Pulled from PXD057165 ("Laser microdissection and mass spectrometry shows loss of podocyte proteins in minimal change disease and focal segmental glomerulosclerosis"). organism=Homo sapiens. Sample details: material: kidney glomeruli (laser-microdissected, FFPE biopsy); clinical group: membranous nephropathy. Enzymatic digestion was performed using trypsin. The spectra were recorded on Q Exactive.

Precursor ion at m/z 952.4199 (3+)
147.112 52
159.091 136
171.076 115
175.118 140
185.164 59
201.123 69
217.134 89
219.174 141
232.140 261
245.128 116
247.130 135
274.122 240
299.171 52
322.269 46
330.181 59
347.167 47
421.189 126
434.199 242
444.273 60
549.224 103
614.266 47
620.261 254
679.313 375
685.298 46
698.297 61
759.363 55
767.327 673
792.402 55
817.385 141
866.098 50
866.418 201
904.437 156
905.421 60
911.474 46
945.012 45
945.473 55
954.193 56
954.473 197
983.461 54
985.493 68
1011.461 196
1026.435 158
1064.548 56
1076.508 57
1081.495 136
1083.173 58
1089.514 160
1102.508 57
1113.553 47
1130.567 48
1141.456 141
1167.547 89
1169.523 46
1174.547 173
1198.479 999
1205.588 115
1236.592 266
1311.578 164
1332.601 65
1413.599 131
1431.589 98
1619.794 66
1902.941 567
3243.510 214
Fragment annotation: 175.118 [y1]; 232.140 [y2]; 347.167 [y3]; 434.199 [y4]; 549.224 [y5]; 620.261 [y6]; 767.327 [y7]; 1026.435 [y9]; 1141.456 [y10]; 1198.479 [y11]; 1311.578 [y12]; 1431.589 [b12]; 866.418 [b7-H2O]; 1413.599 [b12-H2O]; 201.123 [int(SL)]; 159.091 [Imm-W]
Candidate sequences:
1. SSFTFWKDEESSLLGDC(+57.02)VFADSN(+0.98)GR, probability 98%
Modifications: carbamidomethylation on C17 and deamidation on N23
Elemental formula: C124H179N31O45S
Taxon: Homo sapiens
Precursor neutral mass: 2854.238 Da
Residues the ladder does not order: S1-S12, C17-V18